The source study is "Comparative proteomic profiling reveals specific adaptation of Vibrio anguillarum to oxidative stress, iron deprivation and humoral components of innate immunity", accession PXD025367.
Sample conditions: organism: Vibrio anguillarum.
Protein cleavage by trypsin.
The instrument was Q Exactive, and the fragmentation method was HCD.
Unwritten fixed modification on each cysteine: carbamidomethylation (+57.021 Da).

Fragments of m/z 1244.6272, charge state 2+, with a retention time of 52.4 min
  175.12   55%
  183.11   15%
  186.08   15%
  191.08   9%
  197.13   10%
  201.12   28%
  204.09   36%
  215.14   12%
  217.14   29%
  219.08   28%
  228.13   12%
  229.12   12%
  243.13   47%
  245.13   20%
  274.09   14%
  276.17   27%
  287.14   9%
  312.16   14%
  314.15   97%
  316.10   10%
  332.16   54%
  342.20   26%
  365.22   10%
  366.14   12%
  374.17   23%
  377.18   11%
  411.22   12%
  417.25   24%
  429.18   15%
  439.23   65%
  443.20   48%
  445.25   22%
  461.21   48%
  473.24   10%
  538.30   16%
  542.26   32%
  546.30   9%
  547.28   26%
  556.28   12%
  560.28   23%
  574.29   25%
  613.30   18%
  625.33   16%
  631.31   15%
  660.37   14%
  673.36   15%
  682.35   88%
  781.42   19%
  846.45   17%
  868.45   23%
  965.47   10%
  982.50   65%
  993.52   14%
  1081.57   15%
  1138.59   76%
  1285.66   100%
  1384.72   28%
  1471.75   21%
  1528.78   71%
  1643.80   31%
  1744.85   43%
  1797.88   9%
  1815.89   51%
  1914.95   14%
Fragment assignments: 175.12 y1 +R | 276.17 y2 +T | 439.23 y3 +Y | 538.30 y4 +V | 625.33 y5 +S | 682.35 y6 +G | 781.42 y7 +V | 868.45 y8 +S | 982.50 y9 +N | 1081.57 y10 +V | 1138.59 y11 +G | 1285.66 y12 +F | 1384.72 y13 +V | 1471.75 y14 +S | 1528.78 y15 +G | 1643.80 y16 +D | 1744.85 y17 +T | 1815.89 y18 +A | 1914.95 y19 +V | 201.12 b2 +LS | 332.16 b3 +M | 445.25 b4 +I | 574.29 b5 +E | 673.36 b6 +V | 965.47 y9-NH3 | 1797.88 y18-H2O | 183.11 b2-H2O | 314.15 b3-H2O | 556.28 b5-H2O | 417.25 a4 | 546.30 a5 | 191.08 int(SM-CO) | 215.14 int(IE-CO) | 217.14 int(MI-CO) | 219.08 int(SM) | 229.12 int(EV) | 243.13 int(IE) | 245.13 int(MI) | 342.20 int(IEV) | 374.17 int(MIE) | 461.21 int(SMIE) | 473.24 int(MIEV)
First choice: LSMIEVATDGSVFGVNSVGSVYTR (almost certain, 99%)
Elemental formula: C108H174N28O37S
Monoisotopic mass: 2487.2315 Da
Precursor error: +3.3 ppm
Explained intensity: 79%
Cleavages seen: 22 of 23
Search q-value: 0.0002
Precursor neutral mass: 2487.240 Da
Order taken from the database: L1-S2